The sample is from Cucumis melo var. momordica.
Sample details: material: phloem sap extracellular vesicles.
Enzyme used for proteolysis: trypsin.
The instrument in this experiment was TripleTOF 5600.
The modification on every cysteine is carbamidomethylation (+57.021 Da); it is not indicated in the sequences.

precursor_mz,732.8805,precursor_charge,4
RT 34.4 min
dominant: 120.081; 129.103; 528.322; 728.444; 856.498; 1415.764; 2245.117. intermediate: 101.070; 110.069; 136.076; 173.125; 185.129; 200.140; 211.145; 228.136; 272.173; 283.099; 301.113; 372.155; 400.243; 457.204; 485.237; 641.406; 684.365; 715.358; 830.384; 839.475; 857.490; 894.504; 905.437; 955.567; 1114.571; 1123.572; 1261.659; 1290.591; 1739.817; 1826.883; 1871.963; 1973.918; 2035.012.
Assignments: 856.498: y7; 728.444: y6; 2245.117: y19; 1415.764: y12; 528.322: y4; 120.081: immonium F; 839.475: y7-NH3; 136.076: immonium Y; 272.173: y2; 684.365: b7; 955.567: y8; 641.406: y5; 1973.918: b18; 1114.571: b11; 715.358: internal PLYGFH; 1739.817: b16; 200.140: b2; 301.113: internal EGN; 1826.883: b17; 1871.963: y16; 905.437: b17-NH3²⁺; 894.504: b9; 110.069: immonium H; 2035.012: y17; 211.145: internal LP; 101.070: immonium Q; 1261.659: b12
Sequence: AKAEGNLPLYGFHDPESFVQSIQKPR
How sure: very high
PTMs: none
Elemental formula: C133H202N36O39
Theoretical neutral mass: 2927.4930 Da
Error: -0.0 ppm
Intensity explained: 75%
Bonds covered: 15 of 25
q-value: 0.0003
Species: Cucumis melo